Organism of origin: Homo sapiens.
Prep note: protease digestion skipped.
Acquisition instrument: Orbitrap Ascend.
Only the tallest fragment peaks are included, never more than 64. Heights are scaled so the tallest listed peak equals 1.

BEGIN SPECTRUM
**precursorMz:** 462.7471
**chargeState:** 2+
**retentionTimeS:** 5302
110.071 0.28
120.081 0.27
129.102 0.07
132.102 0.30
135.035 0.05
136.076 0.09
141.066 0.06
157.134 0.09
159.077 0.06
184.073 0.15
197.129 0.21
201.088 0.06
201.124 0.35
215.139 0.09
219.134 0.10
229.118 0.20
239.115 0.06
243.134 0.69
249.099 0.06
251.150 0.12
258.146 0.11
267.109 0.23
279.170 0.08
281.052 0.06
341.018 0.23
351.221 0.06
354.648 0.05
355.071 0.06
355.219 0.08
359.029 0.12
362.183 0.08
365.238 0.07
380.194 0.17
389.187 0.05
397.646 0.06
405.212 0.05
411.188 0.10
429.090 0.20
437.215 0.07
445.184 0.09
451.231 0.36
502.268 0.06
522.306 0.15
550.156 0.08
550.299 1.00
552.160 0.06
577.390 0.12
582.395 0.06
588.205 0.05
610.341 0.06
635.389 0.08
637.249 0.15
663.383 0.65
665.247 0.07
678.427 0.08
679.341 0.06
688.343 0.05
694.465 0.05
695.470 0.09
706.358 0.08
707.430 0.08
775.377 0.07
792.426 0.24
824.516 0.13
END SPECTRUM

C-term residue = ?
That is leucine or isoleucine (L/I).

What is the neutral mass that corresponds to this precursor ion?
The value is 923.480 Da, the product of (m/z − 1.00728) and 2.

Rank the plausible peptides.
#1 KEMLFGSL (98%)

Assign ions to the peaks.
{"y1": 132.102, "y2": 219.134, "b2": 258.146, "b3": 389.187, "b4": 502.268, "b6": 706.358, "y2-H2O": 201.124, "y4-H2O": 405.212, "b6-H2O": 688.343, "b7-H2O": 775.377, "imm F": 120.081}